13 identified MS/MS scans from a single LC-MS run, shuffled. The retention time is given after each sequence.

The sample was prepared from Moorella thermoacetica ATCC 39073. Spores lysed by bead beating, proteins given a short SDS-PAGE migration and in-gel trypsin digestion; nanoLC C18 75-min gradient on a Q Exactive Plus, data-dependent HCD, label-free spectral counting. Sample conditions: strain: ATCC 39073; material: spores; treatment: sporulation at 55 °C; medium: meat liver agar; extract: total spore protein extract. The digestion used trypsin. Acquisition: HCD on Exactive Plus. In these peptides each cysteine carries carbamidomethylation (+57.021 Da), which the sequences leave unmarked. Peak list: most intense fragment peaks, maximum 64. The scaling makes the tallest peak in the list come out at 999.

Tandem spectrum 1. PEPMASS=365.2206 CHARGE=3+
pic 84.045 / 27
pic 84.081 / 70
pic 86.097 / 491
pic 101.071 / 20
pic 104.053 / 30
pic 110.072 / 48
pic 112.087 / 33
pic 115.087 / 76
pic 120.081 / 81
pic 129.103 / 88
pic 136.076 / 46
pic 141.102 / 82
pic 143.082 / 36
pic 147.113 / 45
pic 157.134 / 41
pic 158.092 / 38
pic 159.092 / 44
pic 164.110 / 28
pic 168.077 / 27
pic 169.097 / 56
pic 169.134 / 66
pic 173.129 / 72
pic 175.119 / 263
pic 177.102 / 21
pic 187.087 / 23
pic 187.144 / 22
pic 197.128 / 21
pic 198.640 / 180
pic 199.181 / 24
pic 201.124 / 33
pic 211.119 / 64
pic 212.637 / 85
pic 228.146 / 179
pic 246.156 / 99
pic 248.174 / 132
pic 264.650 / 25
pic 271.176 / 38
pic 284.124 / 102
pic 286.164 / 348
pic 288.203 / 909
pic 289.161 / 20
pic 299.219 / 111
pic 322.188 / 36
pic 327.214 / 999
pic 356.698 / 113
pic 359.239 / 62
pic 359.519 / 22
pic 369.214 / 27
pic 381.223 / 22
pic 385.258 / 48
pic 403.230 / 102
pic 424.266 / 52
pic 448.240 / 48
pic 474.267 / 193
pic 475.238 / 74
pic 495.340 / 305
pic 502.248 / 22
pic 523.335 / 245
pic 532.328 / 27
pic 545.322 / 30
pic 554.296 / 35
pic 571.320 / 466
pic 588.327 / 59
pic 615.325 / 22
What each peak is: 175.119 (y1), 288.203 (y2), 403.230 (y3), 474.267 (y4), 571.320 (y5), 286.164 (y5^2+), 228.146 (b2), 327.214 (b3), 164.110 (b3^2+), 424.266 (b4), 212.637 (b4^2+), 523.335 (b5), 158.092 (y1-17), 271.176 (y2-17), 554.296 (y5-17), 211.119 (b2-17), 299.219 (a3), 495.340 (a5), 141.102 (internal PA-28), 169.097 (internal PA), 169.134 (internal VP-28), 197.128 (internal VP), 284.124 (internal PAD), 86.097 (immonium L/I), 112.087 (immonium R-17)
Proposed peptides: {"ARVPVPADIR": "99%"}
RT: 32.7 min

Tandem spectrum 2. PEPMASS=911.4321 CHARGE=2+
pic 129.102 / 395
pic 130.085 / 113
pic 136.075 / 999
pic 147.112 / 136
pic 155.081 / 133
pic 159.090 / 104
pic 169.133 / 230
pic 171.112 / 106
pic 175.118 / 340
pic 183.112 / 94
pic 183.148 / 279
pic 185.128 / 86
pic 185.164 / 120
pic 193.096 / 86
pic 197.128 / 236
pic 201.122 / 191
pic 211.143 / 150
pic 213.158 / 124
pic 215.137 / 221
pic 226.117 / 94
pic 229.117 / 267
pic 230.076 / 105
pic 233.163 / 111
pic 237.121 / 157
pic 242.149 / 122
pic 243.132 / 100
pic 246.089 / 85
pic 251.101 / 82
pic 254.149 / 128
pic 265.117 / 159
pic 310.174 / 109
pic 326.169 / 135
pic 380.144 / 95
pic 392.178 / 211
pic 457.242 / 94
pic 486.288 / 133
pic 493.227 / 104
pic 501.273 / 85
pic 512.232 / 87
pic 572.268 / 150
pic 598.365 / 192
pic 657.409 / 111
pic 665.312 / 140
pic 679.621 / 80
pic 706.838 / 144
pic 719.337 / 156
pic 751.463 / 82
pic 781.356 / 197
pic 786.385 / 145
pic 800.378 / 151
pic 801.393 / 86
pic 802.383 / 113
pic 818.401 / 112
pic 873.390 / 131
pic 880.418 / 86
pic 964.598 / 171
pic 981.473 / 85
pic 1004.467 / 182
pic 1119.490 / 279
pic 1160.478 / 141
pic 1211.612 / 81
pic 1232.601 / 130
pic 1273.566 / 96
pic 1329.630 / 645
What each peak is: 147.112 (y1), 310.174 (y2), 457.242 (y3), 572.268 (y4), 719.337 (y5), 1119.490 (y9), 1329.630 (y11), 665.312 (y11^2+), 229.117 (b2), 392.178 (b3), 493.227 (b4), 129.102 (y1-18), 130.085 (y1-17), 706.838 (y12-18^2+), 800.378 (b7-18), 201.122 (a2), 183.148 (internal PI-28), 211.143 (internal PI), 237.121 (internal YT-28), 265.117 (internal YT), 326.169 (internal PID), 380.144 (internal DYT), 512.232 (internal PIDGE), 136.075 (immonium Y)
Proposed peptides: {"IDYTPIDGEVFDFYK": "99%"}
RT: 73.3 min

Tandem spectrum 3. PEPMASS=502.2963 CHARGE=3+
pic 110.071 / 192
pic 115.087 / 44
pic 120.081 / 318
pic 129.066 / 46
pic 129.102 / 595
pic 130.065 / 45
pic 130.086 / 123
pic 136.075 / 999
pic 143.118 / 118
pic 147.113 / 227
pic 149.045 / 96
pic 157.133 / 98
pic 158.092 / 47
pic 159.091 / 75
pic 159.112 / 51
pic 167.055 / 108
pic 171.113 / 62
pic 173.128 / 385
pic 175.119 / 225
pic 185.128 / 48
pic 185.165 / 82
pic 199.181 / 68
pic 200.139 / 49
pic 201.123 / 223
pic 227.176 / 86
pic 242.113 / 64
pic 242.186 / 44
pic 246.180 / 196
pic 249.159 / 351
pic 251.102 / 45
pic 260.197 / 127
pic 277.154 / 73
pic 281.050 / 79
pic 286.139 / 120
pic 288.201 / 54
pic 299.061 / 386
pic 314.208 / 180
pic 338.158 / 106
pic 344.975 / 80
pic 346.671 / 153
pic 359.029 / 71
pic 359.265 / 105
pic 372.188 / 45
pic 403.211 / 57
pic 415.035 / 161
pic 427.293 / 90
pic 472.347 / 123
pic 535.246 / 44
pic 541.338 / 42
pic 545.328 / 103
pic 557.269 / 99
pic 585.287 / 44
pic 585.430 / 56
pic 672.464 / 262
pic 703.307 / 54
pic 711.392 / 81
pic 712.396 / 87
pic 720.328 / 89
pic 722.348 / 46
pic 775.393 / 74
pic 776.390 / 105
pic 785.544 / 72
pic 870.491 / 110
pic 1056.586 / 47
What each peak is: 147.113 (y1), 246.180 (y2), 359.265 (y3), 472.347 (y4), 585.430 (y5), 672.464 (y6), 785.544 (y7), 557.269 (b5), 720.328 (b6), 129.102 (y1-18), 130.086 (y1-17), 703.307 (b6-17), 158.092 (a2), 314.208 (internal LSL), 372.188 (internal KQD), 427.293 (internal LSLI), 535.246 (internal KQDY), 136.075 (immonium Y)
Proposed peptides: {"GQKQDYLSLIIVK": "99%"}
RT: 59.1 min

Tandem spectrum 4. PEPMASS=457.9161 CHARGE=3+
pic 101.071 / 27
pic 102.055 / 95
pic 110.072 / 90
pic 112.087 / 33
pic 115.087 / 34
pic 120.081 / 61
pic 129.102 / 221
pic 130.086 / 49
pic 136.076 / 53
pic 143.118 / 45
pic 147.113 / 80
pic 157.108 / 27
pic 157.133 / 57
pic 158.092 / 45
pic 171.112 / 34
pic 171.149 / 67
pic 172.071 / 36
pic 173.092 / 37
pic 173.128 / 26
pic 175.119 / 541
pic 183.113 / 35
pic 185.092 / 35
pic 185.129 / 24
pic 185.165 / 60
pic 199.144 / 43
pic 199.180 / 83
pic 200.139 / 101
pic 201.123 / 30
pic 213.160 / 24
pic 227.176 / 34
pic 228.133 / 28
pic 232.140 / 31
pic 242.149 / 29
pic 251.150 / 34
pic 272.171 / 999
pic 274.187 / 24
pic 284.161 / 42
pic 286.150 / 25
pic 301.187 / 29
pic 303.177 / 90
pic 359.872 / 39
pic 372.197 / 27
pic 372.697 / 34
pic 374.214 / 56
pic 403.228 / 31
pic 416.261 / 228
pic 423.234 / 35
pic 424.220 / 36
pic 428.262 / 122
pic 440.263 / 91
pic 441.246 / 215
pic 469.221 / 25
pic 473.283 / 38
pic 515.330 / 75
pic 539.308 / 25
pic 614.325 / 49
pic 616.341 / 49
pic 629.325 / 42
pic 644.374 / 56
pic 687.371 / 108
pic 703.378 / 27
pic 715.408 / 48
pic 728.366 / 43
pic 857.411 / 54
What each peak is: 175.119 (y1), 303.177 (y2), 416.261 (y3), 515.330 (y4), 644.374 (y5), 372.197 (b3), 614.325 (b5), 728.366 (b6), 857.411 (b7), 157.108 (y1-18), 158.092 (y1-17), 286.150 (y2-17), 101.071 (immonium Q), 102.055 (immonium E), 112.087 (immonium R-17)
Proposed peptides: {"SQRLENEVLQR": "99%"}
RT: 29.4 min

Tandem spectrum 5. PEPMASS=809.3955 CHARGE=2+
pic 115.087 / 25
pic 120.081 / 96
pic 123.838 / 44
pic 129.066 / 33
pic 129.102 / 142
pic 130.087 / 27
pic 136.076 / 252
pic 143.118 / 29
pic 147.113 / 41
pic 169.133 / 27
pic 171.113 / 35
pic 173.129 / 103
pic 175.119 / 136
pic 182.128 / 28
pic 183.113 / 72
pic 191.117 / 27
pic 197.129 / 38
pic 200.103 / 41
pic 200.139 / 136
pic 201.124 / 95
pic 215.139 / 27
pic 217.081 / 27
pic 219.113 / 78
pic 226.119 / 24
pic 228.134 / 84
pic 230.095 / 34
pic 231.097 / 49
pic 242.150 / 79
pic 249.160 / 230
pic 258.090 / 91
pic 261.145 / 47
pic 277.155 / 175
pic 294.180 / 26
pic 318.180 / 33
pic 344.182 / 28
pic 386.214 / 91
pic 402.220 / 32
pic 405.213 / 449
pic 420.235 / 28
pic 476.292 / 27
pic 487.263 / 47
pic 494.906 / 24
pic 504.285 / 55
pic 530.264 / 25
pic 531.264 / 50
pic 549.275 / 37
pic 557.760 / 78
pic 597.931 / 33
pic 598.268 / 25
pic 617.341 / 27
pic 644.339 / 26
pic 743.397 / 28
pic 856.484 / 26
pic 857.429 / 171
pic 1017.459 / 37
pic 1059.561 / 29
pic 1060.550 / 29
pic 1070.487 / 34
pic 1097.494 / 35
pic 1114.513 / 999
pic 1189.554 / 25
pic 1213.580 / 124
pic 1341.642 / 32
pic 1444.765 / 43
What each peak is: 175.119 (y1), 386.214 (y3), 487.263 (y4), 857.429 (y7), 1017.459 (y8), 1114.513 (y9), 557.760 (y9^2+), 1213.580 (y10), 1341.642 (y11), 277.155 (b2), 405.213 (b3), 504.285 (b4), 1097.494 (y9-17), 249.160 (a2), 169.133 (internal VP-28), 197.129 (internal VP), 200.139 (internal QV-28), 215.139 (internal LT), 228.134 (internal QV), 230.095 (internal PC-28), 242.150 (internal LQ), 258.090 (internal PC), 136.076 (immonium Y)
Proposed peptides: {"YLQVPCPCLTPNR": "99%"}
RT: 50.9 min

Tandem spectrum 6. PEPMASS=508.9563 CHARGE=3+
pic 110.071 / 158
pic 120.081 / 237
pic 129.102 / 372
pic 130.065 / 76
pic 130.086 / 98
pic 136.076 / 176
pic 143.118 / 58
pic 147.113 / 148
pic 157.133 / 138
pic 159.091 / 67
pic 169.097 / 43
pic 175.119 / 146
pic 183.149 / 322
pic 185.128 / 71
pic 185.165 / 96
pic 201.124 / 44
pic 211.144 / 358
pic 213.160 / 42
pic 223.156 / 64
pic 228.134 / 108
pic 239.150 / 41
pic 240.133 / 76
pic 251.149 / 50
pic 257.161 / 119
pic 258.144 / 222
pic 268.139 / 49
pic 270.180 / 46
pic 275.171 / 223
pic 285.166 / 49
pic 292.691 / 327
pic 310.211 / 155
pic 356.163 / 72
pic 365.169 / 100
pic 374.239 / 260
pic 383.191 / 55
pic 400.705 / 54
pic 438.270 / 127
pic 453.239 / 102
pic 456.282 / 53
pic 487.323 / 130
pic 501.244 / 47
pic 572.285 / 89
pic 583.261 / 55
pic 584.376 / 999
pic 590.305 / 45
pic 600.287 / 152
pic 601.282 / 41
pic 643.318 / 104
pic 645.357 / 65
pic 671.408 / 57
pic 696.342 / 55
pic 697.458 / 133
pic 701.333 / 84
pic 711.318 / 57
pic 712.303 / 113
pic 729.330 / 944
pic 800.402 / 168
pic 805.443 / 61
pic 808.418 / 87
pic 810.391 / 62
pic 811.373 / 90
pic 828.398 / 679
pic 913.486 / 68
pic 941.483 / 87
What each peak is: 147.113 (y1), 275.171 (y2), 374.239 (y3), 487.323 (y4), 584.376 (y5), 292.691 (y5^2+), 697.458 (y6), 285.166 (b2), 600.287 (b4), 729.330 (b5), 365.169 (b5^2+), 828.398 (b6), 941.483 (b7), 129.102 (y1-18), 130.086 (y1-17), 257.161 (y2-18), 258.144 (y2-17), 268.139 (b2-17), 453.239 (b3-18), 583.261 (b4-17), 711.318 (b5-18), 712.303 (b5-17), 356.163 (b5-18^2+), 810.391 (b6-18), 811.373 (b6-17), 701.333 (a5), 800.402 (a6), 913.486 (a7), 183.149 (internal LP-28), 185.165 (internal VL-28), 211.144 (internal LP), 213.160 (internal VL), 228.134 (internal VQ), 310.211 (internal VLP), 438.270 (internal PLVQ), 159.091 (immonium W)
Proposed peptides: {"QRWEEVLPLVQK": "99%"}
RT: 54.7 min

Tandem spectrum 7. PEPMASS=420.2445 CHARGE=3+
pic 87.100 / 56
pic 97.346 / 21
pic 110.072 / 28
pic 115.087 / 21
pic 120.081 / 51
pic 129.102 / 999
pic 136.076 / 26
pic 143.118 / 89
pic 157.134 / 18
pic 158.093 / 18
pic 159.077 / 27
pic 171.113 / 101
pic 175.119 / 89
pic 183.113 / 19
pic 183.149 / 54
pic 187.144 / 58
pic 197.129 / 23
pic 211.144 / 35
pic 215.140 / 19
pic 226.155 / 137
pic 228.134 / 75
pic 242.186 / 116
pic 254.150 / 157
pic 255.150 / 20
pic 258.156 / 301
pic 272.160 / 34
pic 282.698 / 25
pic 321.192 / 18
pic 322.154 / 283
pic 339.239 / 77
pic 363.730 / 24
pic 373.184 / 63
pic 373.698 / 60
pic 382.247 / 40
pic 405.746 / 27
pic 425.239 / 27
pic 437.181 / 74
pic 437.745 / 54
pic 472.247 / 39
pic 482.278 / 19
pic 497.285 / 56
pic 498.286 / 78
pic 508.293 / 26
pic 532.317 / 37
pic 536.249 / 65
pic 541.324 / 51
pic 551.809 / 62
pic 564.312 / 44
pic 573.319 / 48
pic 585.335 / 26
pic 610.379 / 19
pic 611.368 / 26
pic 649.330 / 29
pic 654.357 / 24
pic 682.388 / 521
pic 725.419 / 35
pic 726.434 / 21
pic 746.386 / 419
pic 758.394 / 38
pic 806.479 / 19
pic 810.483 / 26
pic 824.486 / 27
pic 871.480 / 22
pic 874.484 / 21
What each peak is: 175.119 (y1), 322.154 (y2), 437.181 (y3), 536.249 (y4), 649.330 (y5), 746.386 (y6), 373.698 (y6^2+), 874.484 (y7), 437.745 (y7^2+), 573.319 (y10^2+), 171.113 (b2), 272.160 (b3), 158.093 (y1-17), 258.156 (y2-64), 373.184 (y3-64), 585.335 (y5-64), 682.388 (y6-64), 810.483 (y7-64), 405.746 (y7-64^2+), 541.324 (y10-64^2+), 564.312 (y10-18^2+), 254.150 (b3-18), 143.118 (a2), 339.239 (internal LKP), 425.239 (internal PIVD)
Proposed peptides: {"LGTLKPIVDM(+15.99)R": "99%"}
RT: 35.0 min

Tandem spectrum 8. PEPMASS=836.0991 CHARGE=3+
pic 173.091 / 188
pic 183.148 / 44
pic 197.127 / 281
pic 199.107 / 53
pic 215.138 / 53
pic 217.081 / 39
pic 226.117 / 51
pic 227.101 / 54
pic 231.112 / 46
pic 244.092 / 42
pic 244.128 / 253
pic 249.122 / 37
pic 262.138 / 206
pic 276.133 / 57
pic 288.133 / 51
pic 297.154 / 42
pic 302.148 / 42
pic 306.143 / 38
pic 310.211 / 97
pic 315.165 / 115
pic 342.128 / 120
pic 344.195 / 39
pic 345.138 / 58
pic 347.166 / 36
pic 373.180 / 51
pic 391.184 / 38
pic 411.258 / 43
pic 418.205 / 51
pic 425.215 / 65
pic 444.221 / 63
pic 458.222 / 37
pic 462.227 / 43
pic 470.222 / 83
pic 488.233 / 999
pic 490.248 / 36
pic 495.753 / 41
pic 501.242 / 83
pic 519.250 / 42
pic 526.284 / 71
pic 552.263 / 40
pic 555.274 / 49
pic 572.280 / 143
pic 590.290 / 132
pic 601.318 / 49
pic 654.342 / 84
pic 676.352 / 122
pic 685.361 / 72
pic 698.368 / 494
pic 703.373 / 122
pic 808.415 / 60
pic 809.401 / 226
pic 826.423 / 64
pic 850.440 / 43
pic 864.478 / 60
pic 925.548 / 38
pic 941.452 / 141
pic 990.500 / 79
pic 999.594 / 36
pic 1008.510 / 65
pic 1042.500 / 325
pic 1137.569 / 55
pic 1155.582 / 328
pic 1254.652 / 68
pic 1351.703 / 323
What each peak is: 262.138 (y2), 391.184 (y3), 488.233 (y4), 601.318 (y5), 698.368 (y6), 826.423 (y7), 941.452 (y8), 1042.500 (y9), 1254.652 (y11), 676.352 (y12^2+), 173.091 (b2), 244.128 (b3), 315.165 (b4), 519.250 (b6), 590.290 (b7), 703.373 (b8), 850.440 (b9), 1008.510 (b11), 1155.582 (b12), 1351.703 (b14), 470.222 (y4-18), 808.415 (y7-18), 809.401 (y7-17), 226.117 (b3-18), 297.154 (b4-18), 444.221 (b5-18), 501.242 (b6-18), 572.280 (b7-18), 685.361 (b8-18), 990.500 (b11-18), 1137.569 (b12-18), 197.127 (internal PV), 199.107 (internal PE-28), 215.138 (internal IT), 217.081 (internal TD), 227.101 (internal PE), 231.112 (internal FT-18), 244.092 (internal DQ), 249.122 (internal FT), 276.133 (internal AFG), 288.133 (internal FTG-18), 302.148 (internal GFP), 306.143 (internal FTG), 310.211 (internal PVI), 342.128 (internal PED), 344.195 (internal FPV), 345.138 (internal TDQ), 411.258 (internal PVIT), 458.222 (internal ITDQ), 526.284 (internal PVITD), 552.263 (internal PLPED), 654.342 (internal PVITDQ)
Proposed peptides: {"TAAAFGAIFTGFPVITDQPLPEDK": "99%"}
RT: 83.4 min

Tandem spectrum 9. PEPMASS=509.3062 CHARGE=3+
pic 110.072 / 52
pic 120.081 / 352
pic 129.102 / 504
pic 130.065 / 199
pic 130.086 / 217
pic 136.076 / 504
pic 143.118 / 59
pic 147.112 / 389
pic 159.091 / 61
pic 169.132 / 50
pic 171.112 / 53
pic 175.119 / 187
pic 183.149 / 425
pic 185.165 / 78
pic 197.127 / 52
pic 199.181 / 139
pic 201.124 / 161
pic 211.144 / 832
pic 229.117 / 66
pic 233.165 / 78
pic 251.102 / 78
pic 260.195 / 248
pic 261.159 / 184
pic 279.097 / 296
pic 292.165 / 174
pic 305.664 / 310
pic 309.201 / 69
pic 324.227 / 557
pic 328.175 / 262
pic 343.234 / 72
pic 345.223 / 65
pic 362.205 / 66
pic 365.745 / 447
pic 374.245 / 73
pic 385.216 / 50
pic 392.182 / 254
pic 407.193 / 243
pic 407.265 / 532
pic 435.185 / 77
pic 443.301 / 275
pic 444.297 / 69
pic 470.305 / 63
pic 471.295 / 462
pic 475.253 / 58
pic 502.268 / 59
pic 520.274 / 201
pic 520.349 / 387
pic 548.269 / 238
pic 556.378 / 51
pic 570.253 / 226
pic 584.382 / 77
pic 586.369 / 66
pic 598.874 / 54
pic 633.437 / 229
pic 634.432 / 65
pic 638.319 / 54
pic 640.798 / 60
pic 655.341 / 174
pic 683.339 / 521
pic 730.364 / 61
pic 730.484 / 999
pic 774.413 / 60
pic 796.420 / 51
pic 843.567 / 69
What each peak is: 147.112 (y1), 260.195 (y2), 407.265 (y3), 520.349 (y4), 633.437 (y5), 730.484 (y6), 365.745 (y6^2+), 843.567 (y7), 292.165 (b2), 407.193 (b3), 570.253 (b4), 683.339 (b5), 796.420 (b6), 129.102 (y1-18), 130.086 (y1-17), 655.341 (a5), 183.149 (internal LP-28), 211.144 (internal LP), 233.165 (internal IF-28), 251.102 (internal DY-28), 261.159 (internal IF), 279.097 (internal DY), 324.227 (internal ILP), 374.245 (internal LIF), 392.182 (internal DYI), 471.295 (internal PLIF), 520.274 (internal KDYI), 584.382 (internal PLIFL), 120.081 (immonium F), 136.076 (immonium Y)
Proposed peptides: {"YKDYILPLIFLK": "99%"}
RT: 78.8 min

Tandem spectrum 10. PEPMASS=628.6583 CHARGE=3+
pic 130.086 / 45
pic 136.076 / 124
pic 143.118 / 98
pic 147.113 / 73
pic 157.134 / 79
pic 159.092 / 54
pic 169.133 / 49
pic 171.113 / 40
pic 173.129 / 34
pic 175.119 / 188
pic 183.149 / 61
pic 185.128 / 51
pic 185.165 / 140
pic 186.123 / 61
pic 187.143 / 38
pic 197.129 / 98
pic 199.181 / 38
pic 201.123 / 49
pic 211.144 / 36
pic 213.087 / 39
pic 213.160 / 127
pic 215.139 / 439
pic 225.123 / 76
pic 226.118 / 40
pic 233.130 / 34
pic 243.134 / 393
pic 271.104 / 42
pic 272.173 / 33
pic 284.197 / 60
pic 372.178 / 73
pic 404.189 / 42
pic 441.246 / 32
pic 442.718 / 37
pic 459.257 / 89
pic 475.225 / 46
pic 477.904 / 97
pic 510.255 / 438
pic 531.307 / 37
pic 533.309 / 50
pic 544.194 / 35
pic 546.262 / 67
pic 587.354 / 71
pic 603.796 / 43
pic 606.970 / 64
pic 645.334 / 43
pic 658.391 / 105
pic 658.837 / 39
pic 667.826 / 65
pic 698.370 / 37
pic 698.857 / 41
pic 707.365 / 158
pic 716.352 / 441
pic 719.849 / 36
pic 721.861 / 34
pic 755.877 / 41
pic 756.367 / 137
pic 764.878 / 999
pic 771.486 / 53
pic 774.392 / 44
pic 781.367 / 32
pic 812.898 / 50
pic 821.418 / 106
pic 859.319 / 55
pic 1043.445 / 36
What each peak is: 404.189 (y4), 475.225 (y5), 546.262 (y6), 645.334 (y7), 603.796 (y11^2+), 667.826 (y12^2+), 716.352 (y13^2+), 764.878 (y14^2+), 510.255 (y14^3+), 821.418 (y15^2+), 243.134 (b2), 756.367 (y8-18), 755.877 (y14-18^2+), 225.123 (b2-18), 215.139 (a2), 143.118 (internal VA-28), 171.113 (internal VA), 183.149 (internal IP-28), 211.144 (internal IP), 226.118 (internal PQ)
Proposed peptides: {"ELIPPQFREEVAAGGRD": "99%"}
RT: 52.3 min

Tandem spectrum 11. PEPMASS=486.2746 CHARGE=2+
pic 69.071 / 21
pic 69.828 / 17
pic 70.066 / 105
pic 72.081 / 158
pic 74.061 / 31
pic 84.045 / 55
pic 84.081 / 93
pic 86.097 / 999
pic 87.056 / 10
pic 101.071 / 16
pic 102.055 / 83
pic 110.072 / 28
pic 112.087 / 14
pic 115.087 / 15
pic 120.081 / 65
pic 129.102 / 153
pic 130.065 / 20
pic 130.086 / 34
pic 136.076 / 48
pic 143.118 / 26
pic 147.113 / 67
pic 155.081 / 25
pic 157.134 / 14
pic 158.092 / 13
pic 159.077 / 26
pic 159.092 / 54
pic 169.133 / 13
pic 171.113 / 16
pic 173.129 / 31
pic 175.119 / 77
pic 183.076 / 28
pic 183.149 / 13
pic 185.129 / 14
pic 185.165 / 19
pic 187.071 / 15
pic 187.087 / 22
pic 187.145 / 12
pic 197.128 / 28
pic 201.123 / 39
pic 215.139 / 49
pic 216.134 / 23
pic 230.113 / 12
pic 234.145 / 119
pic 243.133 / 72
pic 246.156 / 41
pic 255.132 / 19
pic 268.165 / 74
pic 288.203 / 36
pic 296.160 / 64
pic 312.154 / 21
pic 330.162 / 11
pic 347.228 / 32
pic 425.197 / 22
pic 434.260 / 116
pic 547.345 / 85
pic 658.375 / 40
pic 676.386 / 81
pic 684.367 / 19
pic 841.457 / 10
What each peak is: 147.113 (y1), 234.145 (y2), 347.228 (y3), 434.260 (y4), 547.345 (y5), 676.386 (y6), 183.076 (b2), 296.160 (b3), 129.102 (y1-18), 130.086 (y1-17), 216.134 (y2-18), 658.375 (y6-18), 84.045 (a1), 155.081 (a2), 268.165 (a3), 157.134 (internal AI-28), 173.129 (internal LS-28), 185.129 (internal AI), 201.123 (internal LS), 215.139 (internal IE-28), 243.133 (internal IE), 84.081 (immonium K-17), 86.097 (immonium L/I), 101.071 (immonium Q), 102.055 (immonium E)
Proposed peptides: {"(-17.03)-QAIELSLSK": "99%"}
RT: 55.6 min

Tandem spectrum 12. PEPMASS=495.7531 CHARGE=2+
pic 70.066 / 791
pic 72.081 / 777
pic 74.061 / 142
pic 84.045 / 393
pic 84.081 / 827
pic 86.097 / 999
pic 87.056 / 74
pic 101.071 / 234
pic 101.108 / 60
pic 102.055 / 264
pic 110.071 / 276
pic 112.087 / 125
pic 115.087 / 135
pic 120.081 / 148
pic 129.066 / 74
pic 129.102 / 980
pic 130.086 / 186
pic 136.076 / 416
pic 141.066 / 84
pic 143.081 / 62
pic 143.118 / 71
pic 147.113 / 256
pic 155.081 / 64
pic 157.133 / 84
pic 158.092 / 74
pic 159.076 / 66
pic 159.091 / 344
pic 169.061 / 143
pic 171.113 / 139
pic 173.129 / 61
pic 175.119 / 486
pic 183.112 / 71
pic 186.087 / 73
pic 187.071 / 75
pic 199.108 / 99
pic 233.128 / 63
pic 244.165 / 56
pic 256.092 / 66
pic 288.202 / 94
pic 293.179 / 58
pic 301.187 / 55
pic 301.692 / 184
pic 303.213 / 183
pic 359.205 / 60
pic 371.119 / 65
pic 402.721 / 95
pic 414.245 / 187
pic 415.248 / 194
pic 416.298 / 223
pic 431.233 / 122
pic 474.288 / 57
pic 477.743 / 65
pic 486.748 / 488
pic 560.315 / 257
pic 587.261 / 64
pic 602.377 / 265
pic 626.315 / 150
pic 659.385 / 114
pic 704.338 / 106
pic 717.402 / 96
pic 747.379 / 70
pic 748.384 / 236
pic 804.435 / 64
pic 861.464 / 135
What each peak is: 147.113 (y1), 303.213 (y2), 416.298 (y3), 602.377 (y4), 301.692 (y4^2+), 717.402 (y5), 359.205 (y5^2+), 804.435 (y6), 402.721 (y6^2+), 861.464 (y7), 431.233 (y7^2+), 187.071 (b2), 129.102 (y1-18), 130.086 (y1-17), 293.179 (y4-17^2+), 169.061 (b2-18), 256.092 (b3-18), 371.119 (b4-18), 102.055 (a1), 159.076 (a2), 486.748 (p-18^2+), 84.045 (immonium E-18), 84.081 (immonium K-17), 86.097 (immonium L/I), 101.108 (immonium K), 112.087 (immonium R-17), 159.091 (immonium W)
Proposed peptides: {"EGSDWLRK": "99%"}
RT: 27.6 min

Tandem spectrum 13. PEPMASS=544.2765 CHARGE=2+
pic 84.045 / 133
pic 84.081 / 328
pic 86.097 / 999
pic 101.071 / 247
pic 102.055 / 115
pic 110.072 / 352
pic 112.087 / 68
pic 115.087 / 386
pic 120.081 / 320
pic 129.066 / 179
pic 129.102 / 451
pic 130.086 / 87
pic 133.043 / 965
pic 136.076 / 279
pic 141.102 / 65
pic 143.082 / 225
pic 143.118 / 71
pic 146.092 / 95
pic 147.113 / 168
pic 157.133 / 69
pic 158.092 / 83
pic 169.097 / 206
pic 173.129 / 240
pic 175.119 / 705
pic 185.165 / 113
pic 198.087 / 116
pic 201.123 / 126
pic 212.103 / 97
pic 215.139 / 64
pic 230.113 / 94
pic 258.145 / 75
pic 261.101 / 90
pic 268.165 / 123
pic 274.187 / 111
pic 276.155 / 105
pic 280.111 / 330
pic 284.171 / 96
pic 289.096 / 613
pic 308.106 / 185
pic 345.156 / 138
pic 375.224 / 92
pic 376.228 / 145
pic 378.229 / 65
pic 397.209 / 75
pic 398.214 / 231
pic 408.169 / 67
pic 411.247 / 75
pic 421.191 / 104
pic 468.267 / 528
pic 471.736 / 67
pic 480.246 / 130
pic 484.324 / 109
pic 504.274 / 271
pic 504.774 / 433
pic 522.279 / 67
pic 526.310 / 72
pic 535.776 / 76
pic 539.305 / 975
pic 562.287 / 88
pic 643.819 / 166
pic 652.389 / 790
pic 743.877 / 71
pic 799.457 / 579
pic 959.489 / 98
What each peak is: 175.119 (y1), 274.187 (y2), 411.247 (y3), 468.267 (y4), 539.305 (y5), 652.389 (y6), 799.457 (y7), 959.489 (y8), 480.246 (y8^2+), 129.066 (b2), 289.096 (b3), 158.092 (y1-17), 522.279 (y5-17), 471.736 (y8-17^2+), 101.071 (a2), 261.101 (a3), 280.111 (internal CF-28), 308.106 (internal CF), 421.191 (internal CFL), 86.097 (immonium L/I), 110.072 (immonium H), 112.087 (immonium R-17), 120.081 (immonium F), 133.043 (immonium C(cam))
Proposed peptides: {"GACFLAGHVR": "99%"}
RT: 31.6 min